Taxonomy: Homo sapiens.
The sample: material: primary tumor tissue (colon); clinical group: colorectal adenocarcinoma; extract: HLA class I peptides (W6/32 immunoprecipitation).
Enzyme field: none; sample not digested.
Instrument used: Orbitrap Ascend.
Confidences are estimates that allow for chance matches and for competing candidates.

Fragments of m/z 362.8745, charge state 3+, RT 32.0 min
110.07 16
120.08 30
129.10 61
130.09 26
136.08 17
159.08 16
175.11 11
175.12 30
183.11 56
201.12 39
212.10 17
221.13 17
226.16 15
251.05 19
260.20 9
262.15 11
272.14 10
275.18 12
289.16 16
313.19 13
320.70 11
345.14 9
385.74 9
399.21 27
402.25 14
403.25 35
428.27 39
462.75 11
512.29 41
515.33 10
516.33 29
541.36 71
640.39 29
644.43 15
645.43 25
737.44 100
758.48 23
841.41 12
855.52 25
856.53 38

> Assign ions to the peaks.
[(175.12, "y1 +R"), (262.15, "y2 +S"), (399.21, "y3 +H"), (512.29, "y4 +I"), (640.39, "y5 +K"), (320.70, "y5^2"), (737.44, "y6 +P"), (175.11, "a2"), (110.07, "imm(H)"), (120.08, "imm(F)")]

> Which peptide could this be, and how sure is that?
TTFPKIHSR (secure, 99%)

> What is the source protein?
Selenocysteine insertion sequence-binding protein 2 (SECISBP2, Q96T21), residues 619 to 627.

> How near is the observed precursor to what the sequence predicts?
Calculation gives m/z 362.8733, hence an error of +3.2 ppm.